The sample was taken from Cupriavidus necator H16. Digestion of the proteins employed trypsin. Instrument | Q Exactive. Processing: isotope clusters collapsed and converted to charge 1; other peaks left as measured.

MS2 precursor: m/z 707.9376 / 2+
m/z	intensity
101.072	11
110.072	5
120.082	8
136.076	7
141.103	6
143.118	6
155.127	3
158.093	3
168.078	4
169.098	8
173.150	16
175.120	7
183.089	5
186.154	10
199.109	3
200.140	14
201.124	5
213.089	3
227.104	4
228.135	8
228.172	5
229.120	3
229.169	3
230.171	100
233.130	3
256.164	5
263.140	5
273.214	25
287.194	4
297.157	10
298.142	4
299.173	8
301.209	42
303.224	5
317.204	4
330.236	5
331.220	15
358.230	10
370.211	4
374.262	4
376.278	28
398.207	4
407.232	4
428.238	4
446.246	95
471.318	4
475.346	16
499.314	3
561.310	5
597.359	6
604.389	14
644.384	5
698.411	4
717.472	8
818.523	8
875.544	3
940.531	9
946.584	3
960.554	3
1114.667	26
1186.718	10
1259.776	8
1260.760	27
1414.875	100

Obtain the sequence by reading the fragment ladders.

The precursor ion at m/z 707.9376 carries charge 2+, so its neutral mass is 1413.861 Da.

y ladder from the C-terminus, baseline water + proton = 19.018:
y1 376.278: +357.260 = K(+229.16)
y2 475.346: +99.068 = V
y3 604.389: +129.043 = E
y4 717.472: +113.083 = L/I
y5 818.523: +101.051 = T
y6 946.584: +128.061 = Q
y8 1114.667: +168.083 = perhaps A + P (order unknown)
MH+ minus the last y ion: 300.20 = A with the terminal +229.16

The b series goes from the N-terminus, and its starting value is a proton (1.007):
b1 301.209: +300.202 = A with the terminal +229.16
b ion 597.359: +296.150 = a gap, left open
b ion 698.411: +101.052 = T
b ion 940.531: +242.120 = perhaps E + L/I, or N + Q (order unknown)
(MH+ - H2O) less the final b ion: 456.33 = perhaps K(+229.16) + V (order unknown)

The steps fix [+229.1629]-A(168.083 Da)QTLEVK[+229.1629], where a mass stands for residues that they leave open. L = Leu or Ile.

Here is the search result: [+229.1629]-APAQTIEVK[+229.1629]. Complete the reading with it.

168.083 Da is PA, whose residues add up to 168.090.
Calculated mass 1413.860 Da; observed 1413.861 Da.

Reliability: near certain
Matched peaks: {"y1": 376.278, "y2": 475.346, "y3": 604.389, "y4": 717.472, "y5": 818.523, "y6": 946.584, "y8": 1114.667, "b1": 301.209, "b4": 597.359, "b5": 698.411, "b7": 940.531, "a1": 273.214, "precursor": 1414.875, "internal-PAQ": 297.157, "internal-PAQT": 398.207, "immonium Q": 101.072, "intact tag": 230.171}